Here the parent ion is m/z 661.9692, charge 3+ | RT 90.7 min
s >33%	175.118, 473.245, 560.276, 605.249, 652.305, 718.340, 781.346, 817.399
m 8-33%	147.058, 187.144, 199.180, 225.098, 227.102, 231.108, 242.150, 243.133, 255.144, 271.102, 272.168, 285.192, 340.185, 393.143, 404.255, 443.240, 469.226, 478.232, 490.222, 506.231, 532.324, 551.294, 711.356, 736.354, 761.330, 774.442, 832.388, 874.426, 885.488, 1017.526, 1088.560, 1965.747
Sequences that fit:
  LPEIEEYYDGNTSSNPR (0.98)
Modified residues: none
Calculated mass: 1982.8858 Da
Error: +0.0 ppm
Explained intensity: 30%
Bond coverage: 7 of 16
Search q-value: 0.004
Protein: ATP-dependent RNA helicase DDX50 (Ddx50, Q99MJ9)
Protein positions: 658-674
Peaks accounted for:
175.118 y1
255.144 y2-NH3
272.168 y2
340.185 b3
469.226 internal PEIE
473.245 y4
560.276 y5
711.356 b6
761.330 internal PEIEEY
832.388 y8

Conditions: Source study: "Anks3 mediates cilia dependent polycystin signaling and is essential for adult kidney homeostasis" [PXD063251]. Origin (species): Mus musculus. Protein digestion was performed with trypsin. What were the spectra measured on? Q Exactive Plus.